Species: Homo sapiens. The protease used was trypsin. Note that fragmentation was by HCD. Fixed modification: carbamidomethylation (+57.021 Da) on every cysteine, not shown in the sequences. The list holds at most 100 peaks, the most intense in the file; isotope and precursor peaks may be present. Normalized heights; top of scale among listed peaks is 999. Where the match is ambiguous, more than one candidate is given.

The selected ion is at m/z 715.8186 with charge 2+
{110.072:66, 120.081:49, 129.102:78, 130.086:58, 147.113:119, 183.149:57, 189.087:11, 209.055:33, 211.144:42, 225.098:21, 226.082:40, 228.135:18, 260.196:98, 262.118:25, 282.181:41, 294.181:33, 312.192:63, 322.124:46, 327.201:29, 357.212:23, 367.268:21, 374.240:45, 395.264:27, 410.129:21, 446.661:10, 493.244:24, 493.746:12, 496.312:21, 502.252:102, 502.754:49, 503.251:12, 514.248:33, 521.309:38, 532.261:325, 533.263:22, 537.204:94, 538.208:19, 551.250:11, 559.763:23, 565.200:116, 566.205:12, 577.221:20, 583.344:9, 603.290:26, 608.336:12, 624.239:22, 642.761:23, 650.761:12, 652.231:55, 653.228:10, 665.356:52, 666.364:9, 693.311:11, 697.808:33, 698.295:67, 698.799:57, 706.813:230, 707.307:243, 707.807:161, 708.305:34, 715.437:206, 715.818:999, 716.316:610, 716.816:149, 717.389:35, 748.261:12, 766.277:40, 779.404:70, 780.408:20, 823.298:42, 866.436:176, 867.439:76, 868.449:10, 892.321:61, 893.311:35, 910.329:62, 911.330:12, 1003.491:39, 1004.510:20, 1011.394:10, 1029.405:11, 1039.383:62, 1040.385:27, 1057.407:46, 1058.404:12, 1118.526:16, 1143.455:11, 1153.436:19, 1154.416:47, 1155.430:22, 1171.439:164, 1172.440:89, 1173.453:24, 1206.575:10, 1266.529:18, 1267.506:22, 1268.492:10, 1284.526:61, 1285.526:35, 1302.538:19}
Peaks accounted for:
- 147.11: y1
- 260.20: y2
- 374.24: y3
- 521.31: y4
- 608.34: y5
- 665.36: y6
- 779.40: y7
- 866.44: y8
- 1003.49: y9
- 502.25: y9^2+
- 1118.53: y10
- 559.76: y10^2+
- 603.29: y11^2+
- 226.08: b2
- 565.20: b5
- 652.23: b6
- 766.28: b7
- 823.30: b8
- 910.33: b9
- 1057.41: b10
- 1171.44: b11
- 1284.53: b12
- 642.76: b12^2+
- 129.10: y1-H2O
- 130.09: y1-NH3
- 357.21: y3-NH3
- 493.24: y9-H2O^2+
- 551.25: y10-NH3^2+
- 209.06: b2-NH3
- 410.13: b4-H2O
- 748.26: b7-H2O
- 892.32: b9-H2O
- 893.31: b9-NH3
- 446.66: b9-H2O^2+
- 1039.38: b10-H2O
- 1153.44: b11-H2O
- 1154.42: b11-NH3
- 577.22: b11-H2O^2+
- 1266.53: b12-H2O
- 1267.51: b12-NH3
- 537.20: a5
- 624.24: a6
- 1029.41: a10
- 706.81: prec-H2O^2+
- 707.31: prec-NH3^2+
- 715.82: prec^2+
- 225.10: int HS
- 228.14: int NL
- 262.12: int FN
- 110.07: imm. H
- 120.08: imm. F
- 493.75: y9-H2O^2+ 13C
- 502.75: y9^2+ 13C
- 503.25: y9^2+ 13C2
- 538.21: a5 13C
- 566.21: b5 13C
- 666.36: y6 13C
- 707.81: prec-NH3^2+ 13C
- 708.31: prec-NH3^2+ 13C2
- 716.32: prec^2+ 13C
- 716.82: prec^2+ 13C2
- 780.41: y7 13C
- 867.44: y8 13C
- 868.45: y8 13C2
- 911.33: b9 13C
- 1040.39: b10-H2O 13C
- 1058.40: b10 13C
- 1172.44: b11 13C
- 1173.45: b11 13C2
- 1285.53: b12 13C
Best match: [-17.0265]-QNSDHSNGSFNLK, probability 99%
Modifications: cyclisation to pyroglutamate on the N-terminus
Mass error: +0.3 ppm
Share of listed intensity explained: 80%
Source protein: Transcription initiation factor IIE subunit beta (GTF2E2, P29084)
Residues: 53-65
Organism: Homo sapiens
Measured neutral mass: 1429.623 Da